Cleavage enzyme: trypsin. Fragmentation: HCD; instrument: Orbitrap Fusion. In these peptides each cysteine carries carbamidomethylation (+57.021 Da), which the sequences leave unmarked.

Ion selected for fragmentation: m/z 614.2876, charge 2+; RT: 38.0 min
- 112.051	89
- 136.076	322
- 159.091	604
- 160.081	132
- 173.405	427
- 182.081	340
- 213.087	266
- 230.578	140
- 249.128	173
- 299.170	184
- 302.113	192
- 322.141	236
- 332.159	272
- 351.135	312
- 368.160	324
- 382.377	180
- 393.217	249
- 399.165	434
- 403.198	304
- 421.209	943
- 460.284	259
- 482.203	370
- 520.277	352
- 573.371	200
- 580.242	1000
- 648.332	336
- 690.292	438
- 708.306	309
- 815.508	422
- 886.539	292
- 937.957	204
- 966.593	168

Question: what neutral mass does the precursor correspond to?
In daltons, 1226.561, from (m/z − 1.00728) × 2.

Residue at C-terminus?
Tyrosine, written Y.

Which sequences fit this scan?
VSYAVQPDWY, probability 0.99

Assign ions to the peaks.
y1 = 182.081 | y2 = 368.160 | y4 = 580.242 | y5 = 708.306 | b4 = 421.209 | b5 = 520.277 | b6 = 648.332 | y5-H2O = 690.292 | b3-H2O = 332.159 | b4-H2O = 403.198 | a4 = 393.217 | internal PD = 213.087 | internal AVQ = 299.170 | internal DW = 302.113 | internal SYA = 322.141 | internal PDW = 399.165 | immonium Y = 136.076 | immonium W = 159.091

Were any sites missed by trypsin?
There are none.